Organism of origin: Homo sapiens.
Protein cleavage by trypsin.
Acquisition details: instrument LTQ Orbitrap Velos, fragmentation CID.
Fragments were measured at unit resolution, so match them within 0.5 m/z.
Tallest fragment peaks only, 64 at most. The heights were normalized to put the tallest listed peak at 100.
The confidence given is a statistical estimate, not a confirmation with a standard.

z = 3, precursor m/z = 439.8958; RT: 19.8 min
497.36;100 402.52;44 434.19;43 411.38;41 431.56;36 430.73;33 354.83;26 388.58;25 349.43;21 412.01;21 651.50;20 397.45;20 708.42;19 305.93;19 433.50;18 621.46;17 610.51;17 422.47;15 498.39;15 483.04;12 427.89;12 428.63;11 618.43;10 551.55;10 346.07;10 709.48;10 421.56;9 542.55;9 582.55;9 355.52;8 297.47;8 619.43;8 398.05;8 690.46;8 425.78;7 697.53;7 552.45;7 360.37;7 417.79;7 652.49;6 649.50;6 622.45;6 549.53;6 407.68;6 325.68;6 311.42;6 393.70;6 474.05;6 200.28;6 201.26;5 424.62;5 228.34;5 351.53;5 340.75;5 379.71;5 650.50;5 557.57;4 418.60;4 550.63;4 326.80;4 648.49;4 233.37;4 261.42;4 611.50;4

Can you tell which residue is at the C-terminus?
K, that is, lysine.

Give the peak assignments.
y(5): 497.36
b(8)-H2O(2+): 402.52
b(8)(2+) or y(12)(3+): 411.38
b(9)-H2O(2+): 430.73
b(7)(2+): 354.83
y(7)(2+): 349.43
b(7): 708.42
y(6)(2+): 305.93
b(6): 621.46
y(6): 610.51
y(5) 13C: 498.39
y(10)(2+): 483.04
y(11)(2+): 551.55
b(7) 13C: 709.48
y(7): 697.53
b(6) 13C: 622.45
b(6)(2+): 311.42
y(6) 13C: 611.50

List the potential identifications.
SEHPGLSIGDTAK[+6.0201]
P(correct): 0.98

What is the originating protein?
High mobility group protein B2 (HMGB2, P26583), residues 115 to 127.

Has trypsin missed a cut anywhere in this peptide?
It has none.